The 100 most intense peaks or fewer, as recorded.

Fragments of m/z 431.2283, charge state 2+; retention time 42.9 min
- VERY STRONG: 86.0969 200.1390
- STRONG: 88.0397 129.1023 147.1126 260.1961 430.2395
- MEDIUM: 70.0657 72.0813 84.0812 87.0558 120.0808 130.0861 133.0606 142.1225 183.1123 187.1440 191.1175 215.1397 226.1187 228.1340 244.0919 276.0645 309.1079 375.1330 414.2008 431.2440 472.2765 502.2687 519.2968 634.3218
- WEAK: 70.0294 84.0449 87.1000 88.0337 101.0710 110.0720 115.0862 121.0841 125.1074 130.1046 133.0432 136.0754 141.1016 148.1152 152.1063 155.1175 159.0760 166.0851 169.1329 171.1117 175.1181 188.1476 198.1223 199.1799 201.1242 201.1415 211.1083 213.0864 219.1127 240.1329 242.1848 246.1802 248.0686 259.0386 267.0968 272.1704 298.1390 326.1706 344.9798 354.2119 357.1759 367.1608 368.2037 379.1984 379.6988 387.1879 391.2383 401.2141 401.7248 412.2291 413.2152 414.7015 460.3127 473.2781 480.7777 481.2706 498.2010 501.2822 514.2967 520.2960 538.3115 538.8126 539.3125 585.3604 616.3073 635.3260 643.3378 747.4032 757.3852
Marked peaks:
84.0449,Q-NH3 immonium
84.0812,K-NH3 immonium
86.0969,L/I immonium
87.0558,a1+
87.1000,L/I immonium 13C
88.0397,D immonium
101.0710,Q immonium
129.1023,y1-H2O+
130.0861,y1-NH3+
130.1046,y1-H2O+ 13C
147.1126,y1+
148.1152,y1+ 13C
200.1390,a2+
201.1415,a2+ 13C
211.1083,b2-NH3+
228.1340,b2+
242.1848,y2-H2O+
260.1961,y2+
357.1759,LDQ internal
375.1330,DQM internal
391.2383,y3+
501.2822,y4-H2O+
502.2687,y4-NH3+
519.2968,y4+
520.2960,y4+ 13C
616.3073,y5-H2O+
634.3218,y5+
635.3260,y5+ 13C
747.4032,y6+
Leading candidate: NLDQMLK
Estimated confidence: confident
Mods: none
Chemical formula: C36H64N10O12S
Monoisotopic mass: 860.4426 Da
Bonds covered: 6 of 6

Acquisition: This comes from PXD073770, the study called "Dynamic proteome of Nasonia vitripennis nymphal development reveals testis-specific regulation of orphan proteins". Sample species: Nasonia vitripennis. Protease for the digest: trypsin. MS/MS acquired on Q Exactive HF.